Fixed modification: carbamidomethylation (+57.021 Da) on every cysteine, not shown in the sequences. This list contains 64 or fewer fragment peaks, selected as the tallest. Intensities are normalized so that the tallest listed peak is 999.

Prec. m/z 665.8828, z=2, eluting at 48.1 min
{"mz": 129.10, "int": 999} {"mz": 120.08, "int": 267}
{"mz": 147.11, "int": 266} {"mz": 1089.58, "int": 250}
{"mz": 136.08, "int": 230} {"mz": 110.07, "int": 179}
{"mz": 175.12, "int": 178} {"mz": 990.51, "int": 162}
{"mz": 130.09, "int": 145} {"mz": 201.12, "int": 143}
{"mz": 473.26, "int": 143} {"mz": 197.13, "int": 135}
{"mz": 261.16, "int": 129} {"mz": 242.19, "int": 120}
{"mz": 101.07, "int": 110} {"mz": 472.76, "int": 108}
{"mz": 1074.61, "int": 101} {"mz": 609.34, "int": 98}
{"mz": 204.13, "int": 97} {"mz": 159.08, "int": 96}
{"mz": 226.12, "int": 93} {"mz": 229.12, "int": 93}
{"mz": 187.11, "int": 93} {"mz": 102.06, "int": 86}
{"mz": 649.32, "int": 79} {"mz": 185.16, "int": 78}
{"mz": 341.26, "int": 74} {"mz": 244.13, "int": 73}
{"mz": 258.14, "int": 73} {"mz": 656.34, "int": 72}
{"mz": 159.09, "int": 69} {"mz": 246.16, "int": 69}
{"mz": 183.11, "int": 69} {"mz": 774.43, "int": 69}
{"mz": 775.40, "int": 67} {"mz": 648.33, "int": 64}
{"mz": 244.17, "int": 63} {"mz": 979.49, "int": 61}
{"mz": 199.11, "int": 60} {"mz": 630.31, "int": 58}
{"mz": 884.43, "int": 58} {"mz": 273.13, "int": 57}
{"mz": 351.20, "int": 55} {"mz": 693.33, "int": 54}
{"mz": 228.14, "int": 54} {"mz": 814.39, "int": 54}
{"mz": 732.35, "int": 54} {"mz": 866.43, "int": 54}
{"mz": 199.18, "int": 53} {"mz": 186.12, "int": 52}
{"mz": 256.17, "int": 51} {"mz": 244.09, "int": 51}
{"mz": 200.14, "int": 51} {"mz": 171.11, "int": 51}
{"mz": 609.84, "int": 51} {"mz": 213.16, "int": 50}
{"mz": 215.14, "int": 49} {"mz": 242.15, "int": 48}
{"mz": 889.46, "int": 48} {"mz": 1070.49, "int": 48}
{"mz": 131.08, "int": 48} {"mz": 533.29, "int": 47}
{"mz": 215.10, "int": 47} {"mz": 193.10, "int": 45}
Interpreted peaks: 147.11 = y1, 533.29 = y5, 774.43 = y7, 889.46 = y8, 990.51 = y9, 1089.58 = y10, 609.34 = y11(2+), 242.19 = b2, 341.26 = b3, 129.10 = y1-18, 130.09 = y1-17, 101.07 = imm. Q
Best match: IKVTDLQGDLTK
Match confidence: 0.99
Modifications: none | Precursor mass error: +0.5 ppm | Share of listed intensity explained: 36% | Cleavages seen: 7 of 11 | Taxon: Homo sapiens | Observed mass: 1329.751 Da

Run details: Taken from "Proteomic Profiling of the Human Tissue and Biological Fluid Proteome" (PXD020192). The specimen is from Homo sapiens. Sample conditions: material: frontal cortex; clinical group: normal. Peptides were produced with trypsin as the protease. The fragmentation method was HCD, and the measurements were made on Q Exactive HF.